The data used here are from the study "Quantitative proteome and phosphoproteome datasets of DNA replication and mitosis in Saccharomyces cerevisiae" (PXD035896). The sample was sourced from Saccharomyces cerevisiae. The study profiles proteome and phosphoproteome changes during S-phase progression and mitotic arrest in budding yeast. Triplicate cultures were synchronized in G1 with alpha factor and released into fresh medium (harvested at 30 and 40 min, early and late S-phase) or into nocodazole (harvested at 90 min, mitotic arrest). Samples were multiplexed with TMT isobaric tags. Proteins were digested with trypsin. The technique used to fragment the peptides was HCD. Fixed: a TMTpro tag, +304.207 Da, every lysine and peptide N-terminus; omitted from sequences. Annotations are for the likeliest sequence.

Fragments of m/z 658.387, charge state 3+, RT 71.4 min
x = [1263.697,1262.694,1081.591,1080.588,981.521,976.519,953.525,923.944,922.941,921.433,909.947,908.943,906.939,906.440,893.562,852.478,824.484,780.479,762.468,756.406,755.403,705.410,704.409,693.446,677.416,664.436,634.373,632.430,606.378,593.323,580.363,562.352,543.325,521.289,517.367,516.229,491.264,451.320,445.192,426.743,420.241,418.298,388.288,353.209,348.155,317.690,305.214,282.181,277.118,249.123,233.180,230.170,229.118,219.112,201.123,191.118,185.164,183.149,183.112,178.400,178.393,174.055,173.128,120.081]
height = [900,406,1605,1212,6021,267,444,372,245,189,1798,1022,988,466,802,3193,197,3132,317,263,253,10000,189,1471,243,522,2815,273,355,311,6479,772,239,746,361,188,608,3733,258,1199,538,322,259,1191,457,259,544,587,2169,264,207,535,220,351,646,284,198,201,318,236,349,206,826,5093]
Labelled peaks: y1 at 451.320, y2 at 580.363, y3 at 693.446, y4 at 780.479, y5 at 893.562, b1 at 420.241, b2 at 521.289, b3 at 634.373, b4 at 705.410, b5 at 852.478, b6 at 981.521, b7 at 1080.588, y2-H2O at 562.352, y4-H2O at 762.468, b9-H2O at 1262.694, a3 at 606.378, a4 at 677.416, a5 at 824.484, a6 at 953.525, int LS-CO at 173.128, int LS-H2O at 183.112, int AF-CO at 191.118, int LS at 201.123, int AF at 219.112, int EV at 229.118, int FE-CO at 249.123, int FE at 277.118, int AFE at 348.155, F immonium at 120.081, tag ion at 305.214, b7 M+1 at 1081.591
Candidates:
1) DTLAFEVLSIEK [99%]
Calculated mass: 1972.1378 Da
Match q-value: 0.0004
Source protein: N-terminal acetyltransferase A complex catalytic subunit ARD1 (ARD1, P07347)
Measured neutral mass: 1972.139 Da